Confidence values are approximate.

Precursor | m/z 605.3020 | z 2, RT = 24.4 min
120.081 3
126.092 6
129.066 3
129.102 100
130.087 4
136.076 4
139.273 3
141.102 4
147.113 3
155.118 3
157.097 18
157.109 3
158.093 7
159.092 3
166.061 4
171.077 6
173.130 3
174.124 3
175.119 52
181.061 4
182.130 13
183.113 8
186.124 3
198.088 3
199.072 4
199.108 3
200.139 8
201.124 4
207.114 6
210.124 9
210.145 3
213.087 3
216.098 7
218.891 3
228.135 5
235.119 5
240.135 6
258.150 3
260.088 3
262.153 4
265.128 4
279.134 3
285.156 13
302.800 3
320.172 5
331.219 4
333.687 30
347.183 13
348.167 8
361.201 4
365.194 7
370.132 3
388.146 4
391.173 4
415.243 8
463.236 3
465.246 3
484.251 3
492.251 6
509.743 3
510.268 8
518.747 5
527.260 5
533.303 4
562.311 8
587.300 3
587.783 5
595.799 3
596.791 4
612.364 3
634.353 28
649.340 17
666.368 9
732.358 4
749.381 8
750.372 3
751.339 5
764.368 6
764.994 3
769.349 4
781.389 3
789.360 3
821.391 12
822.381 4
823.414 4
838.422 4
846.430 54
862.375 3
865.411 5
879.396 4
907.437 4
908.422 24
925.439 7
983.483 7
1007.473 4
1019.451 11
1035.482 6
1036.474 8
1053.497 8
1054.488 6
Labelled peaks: F immonium = 120.081; a2 = 129.102; b2 = 157.097; y1-H2O = 157.109; y1-NH3 = 158.093; y1 = 175.119; int. QS-H2O = 198.088; int. VQ-CO = 200.139; int. QS = 216.098; int. VQ = 228.135; int. SGD = 260.088; b3 = 285.156; y2 = 331.219; y5²⁺ = 333.687; int. QSGD = 388.146; y3-NH3 = 415.243; y8²⁺ = 463.236; b10-NH3²⁺ = 509.743; y9-NH3²⁺ = 518.747; y9²⁺ = 527.260; y4-NH3 = 562.311; prec-NH3²⁺ = 596.791; y5-NH3 = 649.340; y5 = 666.368; y6-NH3 = 764.368; y6 = 781.389; y7-NH3 = 821.391; y7 = 838.422; b9 = 879.396; y8-H2O = 907.437; y8-NH3 = 908.422; y8 = 925.439; b10 = 1035.482; y9-NH3 = 1036.474; y9 = 1053.497
Call: GVQSGDSFTRR [very high]
Calculated monoisotopic mass: 1208.5898 Da
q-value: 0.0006
Order not fixed by the main ion series: G1-V2, S7-T9

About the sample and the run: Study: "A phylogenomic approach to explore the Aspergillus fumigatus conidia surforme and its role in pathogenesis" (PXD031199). Conditions of this sample: material: conidial surface peptides (trypsin shaving); medium: potato dextrose agar. Enzyme used for proteolysis: trypsin. Recorded on Q Exactive HF.